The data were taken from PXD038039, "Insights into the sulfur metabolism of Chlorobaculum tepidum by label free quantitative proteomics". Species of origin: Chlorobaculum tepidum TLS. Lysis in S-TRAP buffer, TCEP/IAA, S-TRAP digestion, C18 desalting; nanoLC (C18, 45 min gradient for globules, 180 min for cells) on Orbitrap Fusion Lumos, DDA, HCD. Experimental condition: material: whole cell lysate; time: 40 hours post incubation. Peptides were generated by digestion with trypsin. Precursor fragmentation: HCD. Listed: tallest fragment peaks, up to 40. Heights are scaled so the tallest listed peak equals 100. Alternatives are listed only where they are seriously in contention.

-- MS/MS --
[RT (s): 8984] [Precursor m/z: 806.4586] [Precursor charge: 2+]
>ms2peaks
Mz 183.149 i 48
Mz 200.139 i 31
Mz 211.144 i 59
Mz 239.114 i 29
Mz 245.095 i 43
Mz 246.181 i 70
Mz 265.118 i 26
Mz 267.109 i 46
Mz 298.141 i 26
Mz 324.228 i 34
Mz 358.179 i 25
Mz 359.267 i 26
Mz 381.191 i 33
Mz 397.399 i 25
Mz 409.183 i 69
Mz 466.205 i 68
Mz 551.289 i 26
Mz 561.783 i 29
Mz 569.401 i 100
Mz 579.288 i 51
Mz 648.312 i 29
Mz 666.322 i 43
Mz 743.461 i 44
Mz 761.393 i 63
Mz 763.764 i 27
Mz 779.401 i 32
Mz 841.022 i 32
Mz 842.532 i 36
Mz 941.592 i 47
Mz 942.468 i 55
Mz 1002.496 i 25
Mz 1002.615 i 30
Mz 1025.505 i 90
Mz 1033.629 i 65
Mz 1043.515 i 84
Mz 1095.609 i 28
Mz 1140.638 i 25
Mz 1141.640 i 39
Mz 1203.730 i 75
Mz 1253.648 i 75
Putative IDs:
- AAEHGLSIYTPLIVK (high, 99%)
Molecular formula: C75H122N18O21
Share of listed intensity explained: 73%
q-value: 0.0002
Protein: 2,3,4,5-tetrahydropyridine-2,6-dicarboxylate N-succinyltransferase (dapD, Q8KAA7)
Position in protein: 255-269
Termini: one end was not made by the enzyme
Stretches of unproven order: A1-H4, P11-L12, V14-K15
Peaks accounted for: internal PL-CO (183.149) | internal PL (211.144) | internal EH-CO (239.114) | y2 (246.181) | internal YT (265.118) | internal EH (267.109) | internal PLI (324.228) | y3 (359.267) | a4 (381.191) | b4 (409.183) | b5 (466.205) | a6 (551.289) | b11-H2O++ (561.783) | y5 (569.401) | b6 (579.288) | b7-H2O (648.312) | b7 (666.322) | b8-H2O (761.393) | b8 (779.401) | b9 (942.468) | b10-H2O (1025.505) | y9 (1033.629) | b10 (1043.515) | y11 (1203.730) | b12 (1253.648)